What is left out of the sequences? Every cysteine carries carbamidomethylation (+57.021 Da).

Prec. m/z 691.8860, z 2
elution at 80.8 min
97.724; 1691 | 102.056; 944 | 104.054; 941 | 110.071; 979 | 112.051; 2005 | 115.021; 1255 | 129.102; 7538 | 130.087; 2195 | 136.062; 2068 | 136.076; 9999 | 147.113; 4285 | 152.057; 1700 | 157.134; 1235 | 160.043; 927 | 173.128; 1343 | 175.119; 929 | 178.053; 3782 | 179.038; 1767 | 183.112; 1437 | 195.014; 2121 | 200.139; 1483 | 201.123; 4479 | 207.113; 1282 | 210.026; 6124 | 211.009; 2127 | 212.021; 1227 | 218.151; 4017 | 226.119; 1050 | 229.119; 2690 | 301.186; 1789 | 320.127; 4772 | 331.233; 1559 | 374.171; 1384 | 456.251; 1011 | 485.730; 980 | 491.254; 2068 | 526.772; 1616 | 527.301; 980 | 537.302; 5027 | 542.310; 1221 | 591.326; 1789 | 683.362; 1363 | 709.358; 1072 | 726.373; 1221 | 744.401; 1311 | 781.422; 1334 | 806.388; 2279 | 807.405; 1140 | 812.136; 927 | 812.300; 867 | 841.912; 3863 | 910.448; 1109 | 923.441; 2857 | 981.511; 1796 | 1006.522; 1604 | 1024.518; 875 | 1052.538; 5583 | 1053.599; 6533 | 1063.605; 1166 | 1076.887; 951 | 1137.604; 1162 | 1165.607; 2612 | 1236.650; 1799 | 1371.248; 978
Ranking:
1) LADRPLDEAALAK (0.99)
PTMs: none; Monoisotopic mass: 1381.7565 Da; Precursor mass error: +0.7 ppm; Intensity explained: 35%; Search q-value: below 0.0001; Order not fixed by the main ion series: L1-D3, P5-D7
Peak labels:
m/z 129.102: y1-H2O
m/z 1052.538: b10
m/z 201.123: y2-NH3
m/z 147.113: y1
m/z 218.151: y2
m/z 1165.607: b11
m/z 130.087: y1-NH3
m/z 491.254: b9^2
m/z 1236.650: b12
m/z 981.511: b9
m/z 526.772: b10^2
m/z 331.233: y3
m/z 200.139: y2-H2O
m/z 683.362: prec-NH3^2
m/z 781.422: b7
m/z 157.134: a2
m/z 542.310: y10^2
m/z 910.448: b8
m/z 456.251: b4
m/z 102.056: E immonium

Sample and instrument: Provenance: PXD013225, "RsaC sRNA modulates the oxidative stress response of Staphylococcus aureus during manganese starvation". Species of origin: Staphylococcus aureus. Recorded for this sample: material: cytoplasmic proteins; method: label-free nanoLC-MS/MS. The protease here was trypsin.